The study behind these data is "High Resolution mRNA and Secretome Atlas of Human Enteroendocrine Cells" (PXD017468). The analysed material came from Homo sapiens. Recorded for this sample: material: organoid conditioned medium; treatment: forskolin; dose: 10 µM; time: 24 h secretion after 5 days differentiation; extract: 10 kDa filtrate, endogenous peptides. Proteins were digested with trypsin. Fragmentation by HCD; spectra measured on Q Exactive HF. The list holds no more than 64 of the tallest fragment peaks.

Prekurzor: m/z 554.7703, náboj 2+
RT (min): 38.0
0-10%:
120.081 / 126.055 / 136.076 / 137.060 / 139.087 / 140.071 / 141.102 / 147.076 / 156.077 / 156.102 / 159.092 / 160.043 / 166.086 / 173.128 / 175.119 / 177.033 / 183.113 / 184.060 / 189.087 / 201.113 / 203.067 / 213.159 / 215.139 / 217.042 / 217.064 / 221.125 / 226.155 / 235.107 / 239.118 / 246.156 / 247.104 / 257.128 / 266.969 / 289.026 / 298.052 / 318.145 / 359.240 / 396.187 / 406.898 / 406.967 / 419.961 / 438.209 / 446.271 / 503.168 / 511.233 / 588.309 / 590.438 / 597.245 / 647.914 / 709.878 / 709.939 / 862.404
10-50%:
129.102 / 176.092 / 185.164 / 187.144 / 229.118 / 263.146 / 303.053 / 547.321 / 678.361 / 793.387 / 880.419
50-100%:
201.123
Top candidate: DISDMTSIAR - 99%
Modified residues: none
Monoisotopic mass: 1107.5230 Da
Matched intensity: 46%
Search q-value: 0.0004
Taxon: Homo sapiens
Neutral mass: 1107.526 Da
Cleavage: one end was not made by the enzyme
Residues the ladder does not order: D1-I2
Peak annotations: 201.12 a2, 880.42 y8, 678.36 y6, 229.12 b2, 547.32 y5, 793.39 y7, 175.12 y1, 446.27 y4, 862.40 y8-H2O, 189.09 int TS, 203.07 int SD, 246.16 y2, 359.24 y3